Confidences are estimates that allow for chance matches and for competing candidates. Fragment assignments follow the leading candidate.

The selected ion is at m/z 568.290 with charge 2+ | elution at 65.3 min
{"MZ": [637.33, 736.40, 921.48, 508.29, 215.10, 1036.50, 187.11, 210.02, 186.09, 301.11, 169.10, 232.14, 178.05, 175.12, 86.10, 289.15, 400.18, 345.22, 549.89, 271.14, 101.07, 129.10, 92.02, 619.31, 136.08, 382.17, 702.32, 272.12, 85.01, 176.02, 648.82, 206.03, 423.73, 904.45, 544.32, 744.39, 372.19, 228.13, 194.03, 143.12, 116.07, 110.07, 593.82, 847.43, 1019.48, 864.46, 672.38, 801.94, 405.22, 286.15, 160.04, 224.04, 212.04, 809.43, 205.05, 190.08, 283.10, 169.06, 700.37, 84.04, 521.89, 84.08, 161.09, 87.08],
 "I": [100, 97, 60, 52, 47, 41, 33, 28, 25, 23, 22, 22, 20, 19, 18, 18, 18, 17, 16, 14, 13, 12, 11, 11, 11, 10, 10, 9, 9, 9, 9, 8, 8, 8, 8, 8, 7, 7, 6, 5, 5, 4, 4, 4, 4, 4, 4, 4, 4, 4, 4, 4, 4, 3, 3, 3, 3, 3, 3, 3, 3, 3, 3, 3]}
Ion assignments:
175.12: y1 +R
232.14: y2 +G
345.22: y3 +L
508.29: y4 +Y
637.33: y5 +E
736.40: y6 +V
864.46: y7 +Q
921.48: y8 +G
1036.50: y9 +D
215.10: b2 +VD
272.12: b3 +G
400.18: b4 +Q
619.31: y5-H2O
847.43: y7-NH3
423.73: y7-H2O^2
1019.48: y9-NH3
382.17: b4-H2O
187.11: a2
372.19: a4
186.09: GQ internal
228.13: QV internal
301.11: DGQ internal
84.04: immonium E-H2O
86.10: immonium L/I
101.07: immonium Q
136.08: immonium Y
Suggested sequence: VDGQVEYLGR (confidence 0.99)
PTMs: none | Monoisotopic mass: 1134.5669 Da | Cleavages seen: 9 of 9

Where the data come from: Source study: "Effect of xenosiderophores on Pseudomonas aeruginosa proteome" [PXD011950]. Sample: Pseudomonas aeruginosa PAO1. Sample conditions: strain: PAO1; material: cell lysate; medium: iron-starvation medium. The digest was prepared with trypsin. These spectra were measured on Q Exactive.